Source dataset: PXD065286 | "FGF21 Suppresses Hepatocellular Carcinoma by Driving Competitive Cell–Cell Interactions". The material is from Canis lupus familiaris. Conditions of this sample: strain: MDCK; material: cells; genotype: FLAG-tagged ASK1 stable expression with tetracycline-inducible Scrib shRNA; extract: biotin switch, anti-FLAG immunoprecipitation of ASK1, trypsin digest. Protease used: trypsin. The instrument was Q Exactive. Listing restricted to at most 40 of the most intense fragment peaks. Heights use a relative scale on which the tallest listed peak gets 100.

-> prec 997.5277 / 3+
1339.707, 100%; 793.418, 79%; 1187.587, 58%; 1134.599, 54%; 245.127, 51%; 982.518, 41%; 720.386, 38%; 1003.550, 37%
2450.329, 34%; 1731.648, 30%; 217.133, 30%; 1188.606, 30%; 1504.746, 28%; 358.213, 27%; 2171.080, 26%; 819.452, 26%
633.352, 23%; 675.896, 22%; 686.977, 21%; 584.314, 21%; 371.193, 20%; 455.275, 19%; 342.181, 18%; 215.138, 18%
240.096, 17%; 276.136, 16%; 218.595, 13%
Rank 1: VNEHSLLPLMLEQFPFLYVSGQTLSK
Assignment confidence: 90%
Mods: none
Elemental formula: C139H216N32O39S
Precursor error: -0.3 ppm
Intensity explained: 63%
Bonds covered: 8 of 25
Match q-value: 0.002
Protein: Centrosomal protein 95 (CEP95, A0A8C0NLB4)
Location: 555-580
Taxon: Canis lupus
Residues the ladder does not order: V1-L7, P8-L9, L11-F14, P15-L17, G21-K26
Peak annotations: 215.138 [internal TL], 217.133 [internal FP-CO], 245.127 [internal FP], 342.181 [internal PLM], 358.213 [internal LML], 371.193 [internal LEQ], 633.352 [y_6], 720.386 [y_7], 793.418 [b_7], 819.452 [y_8], 982.518 [y_9], 1003.550 [b_9], 1134.599 [b_10], 1339.707 [y_12]